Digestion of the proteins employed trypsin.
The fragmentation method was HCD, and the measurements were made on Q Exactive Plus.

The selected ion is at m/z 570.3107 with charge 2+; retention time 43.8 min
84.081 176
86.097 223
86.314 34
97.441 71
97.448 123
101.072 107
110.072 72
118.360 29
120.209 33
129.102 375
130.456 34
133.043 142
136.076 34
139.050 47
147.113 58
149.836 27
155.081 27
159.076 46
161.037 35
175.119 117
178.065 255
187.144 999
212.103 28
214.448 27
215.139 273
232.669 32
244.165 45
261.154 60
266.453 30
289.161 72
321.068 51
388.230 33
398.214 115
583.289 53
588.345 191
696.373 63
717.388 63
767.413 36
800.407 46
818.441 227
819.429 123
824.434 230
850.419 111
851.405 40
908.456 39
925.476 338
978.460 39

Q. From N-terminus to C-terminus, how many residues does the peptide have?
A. Length: 11 residues.

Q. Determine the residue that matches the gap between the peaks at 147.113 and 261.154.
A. The match is asparagine (N): gap 114.041, residue mass 114.043.

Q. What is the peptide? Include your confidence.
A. TLTGALNAHNK - very strong, 99%

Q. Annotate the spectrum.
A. a_2 187.144 | y_1-H2O 129.102 | y_9 925.476 | b_2 215.139 | y_8 824.434 | L/I immonium 86.097 | K-NH3 immonium 84.081 | y_3 398.214 | H immonium 110.072 | y_6 696.373 | y_2 261.154 | y_1 147.113 | y_5 583.289 | TG internal 159.076 | y_9-NH3 908.456 | y_7 767.413

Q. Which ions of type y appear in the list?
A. y1, y2, y3, y5, y6, y7, y8 and y9.

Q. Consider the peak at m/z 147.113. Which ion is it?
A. The peak at m/z 147.113 is y_1: the last residue (K), charge 1+.